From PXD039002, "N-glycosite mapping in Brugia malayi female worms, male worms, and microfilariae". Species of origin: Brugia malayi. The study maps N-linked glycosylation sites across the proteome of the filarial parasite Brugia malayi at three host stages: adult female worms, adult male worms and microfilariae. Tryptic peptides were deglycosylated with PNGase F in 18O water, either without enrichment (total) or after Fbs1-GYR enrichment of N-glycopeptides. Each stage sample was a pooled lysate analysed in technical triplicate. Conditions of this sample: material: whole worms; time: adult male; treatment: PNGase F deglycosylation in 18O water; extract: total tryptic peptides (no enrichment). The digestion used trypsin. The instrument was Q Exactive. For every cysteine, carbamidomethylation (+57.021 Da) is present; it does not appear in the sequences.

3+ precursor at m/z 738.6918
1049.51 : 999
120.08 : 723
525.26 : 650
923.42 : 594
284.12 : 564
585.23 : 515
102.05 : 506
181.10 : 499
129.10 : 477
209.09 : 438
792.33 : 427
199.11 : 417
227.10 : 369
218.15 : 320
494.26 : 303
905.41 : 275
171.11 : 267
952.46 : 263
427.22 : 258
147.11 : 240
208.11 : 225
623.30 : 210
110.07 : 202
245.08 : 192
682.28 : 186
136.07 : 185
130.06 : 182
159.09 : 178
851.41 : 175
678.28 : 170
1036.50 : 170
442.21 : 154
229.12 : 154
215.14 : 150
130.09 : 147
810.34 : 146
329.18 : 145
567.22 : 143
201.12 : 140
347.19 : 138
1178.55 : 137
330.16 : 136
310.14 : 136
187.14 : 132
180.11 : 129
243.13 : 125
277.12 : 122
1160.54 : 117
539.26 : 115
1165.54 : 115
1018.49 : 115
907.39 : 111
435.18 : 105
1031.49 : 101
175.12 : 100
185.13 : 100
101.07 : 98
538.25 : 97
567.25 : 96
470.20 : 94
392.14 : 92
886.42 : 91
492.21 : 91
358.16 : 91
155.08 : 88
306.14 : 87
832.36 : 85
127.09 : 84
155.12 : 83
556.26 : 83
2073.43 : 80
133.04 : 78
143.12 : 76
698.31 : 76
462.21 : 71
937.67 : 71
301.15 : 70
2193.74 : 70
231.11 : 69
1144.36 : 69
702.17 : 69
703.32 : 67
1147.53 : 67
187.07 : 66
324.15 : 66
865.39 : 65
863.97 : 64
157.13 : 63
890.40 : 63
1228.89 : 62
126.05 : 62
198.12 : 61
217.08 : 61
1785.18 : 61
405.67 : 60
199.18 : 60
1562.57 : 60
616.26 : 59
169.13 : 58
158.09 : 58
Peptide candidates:
1. QPPEGWDLIEPTLDEFEAK (near certain)
PTMs: none
Formula: C101H148N22O34
Theoretical neutral mass: 2213.0528 Da
Share of listed intensity explained: 80%
Cleavages seen: 11 of 18
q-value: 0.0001
Peak annotations:
a1: 101.07
E immonium: 102.05
F immonium: 120.08
y1-H2O: 129.10
y1-NH3: 130.09
y1: 147.11
W immonium: 159.09
int. PT-CO: 171.11
int. PT-H2O: 181.10
int. EG: 187.07
int. TL-CO: 187.14
a2: 198.12
int. PT: 199.11
y2-NH3: 201.12
b2-H2O: 208.11
b2-NH3: 209.09
int. TL: 215.14
int. DE-CO: 217.08
y2: 218.15
int. PE: 227.10
int. DL: 229.12
int. IE: 243.13
int. DE: 245.08
int. EF: 277.12
int. PEG: 284.12
b3-NH3: 306.14
int. PPE: 324.15
y3-H2O: 329.18
y3-NH3: 330.16
y3: 347.19
int. LDE: 358.16
int. DEF: 392.14
int. PTLD: 427.22
b4-NH3: 435.18
int. PEGW: 470.20
b5-NH3: 492.21
y4: 494.26
y9 2+: 525.26
int. PTLDE: 556.26
int. PPEGW: 567.25
int. PEGWD: 585.23
y5: 623.30
b6-NH3: 678.28
int. PPEGWD: 682.28
int. PEGWDL: 698.31
int. PTLDEF: 703.32
b7-H2O: 792.33
b7: 810.34
y7: 851.41
b8-H2O: 905.41
b8: 923.42
y8: 952.46
b9-H2O: 1018.49
y9-H2O: 1031.49
b9: 1036.50
y9: 1049.51
b10-H2O: 1147.53
y10-H2O: 1160.54
b10: 1165.54
y10: 1178.55